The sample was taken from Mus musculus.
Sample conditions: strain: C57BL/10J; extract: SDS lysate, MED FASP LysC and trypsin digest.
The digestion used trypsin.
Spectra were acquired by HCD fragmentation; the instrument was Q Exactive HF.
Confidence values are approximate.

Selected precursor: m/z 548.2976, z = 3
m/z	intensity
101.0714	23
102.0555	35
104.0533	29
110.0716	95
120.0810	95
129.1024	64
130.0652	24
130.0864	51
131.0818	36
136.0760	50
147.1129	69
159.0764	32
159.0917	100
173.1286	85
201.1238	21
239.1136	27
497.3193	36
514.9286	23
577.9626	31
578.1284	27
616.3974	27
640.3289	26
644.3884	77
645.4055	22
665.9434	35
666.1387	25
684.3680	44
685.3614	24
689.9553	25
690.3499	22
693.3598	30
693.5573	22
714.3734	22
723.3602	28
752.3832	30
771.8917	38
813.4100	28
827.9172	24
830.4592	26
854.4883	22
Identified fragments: 147.1129 [y1 +K]; 684.3680 [y6]; 813.4100 [y7 +E]; 497.3193 [b5]; 644.3884 [b6 +F]; 129.1024 [y1-18]; 130.0864 [y1-17]; 616.3974 [a6]; 102.0555 [Imm-E]; 110.0716 [Imm-H]; 120.0810 [Imm-F]; 159.0917 [Imm-W]
Candidates: {"RALVGFWESAEHLK": "90%"}
Elemental formula: C76H115N21O20; Calculated mass: 1641.8627 Da; Share of listed intensity explained: 46%; Residues whose order the peaks leave open: R1-G5, S9-L13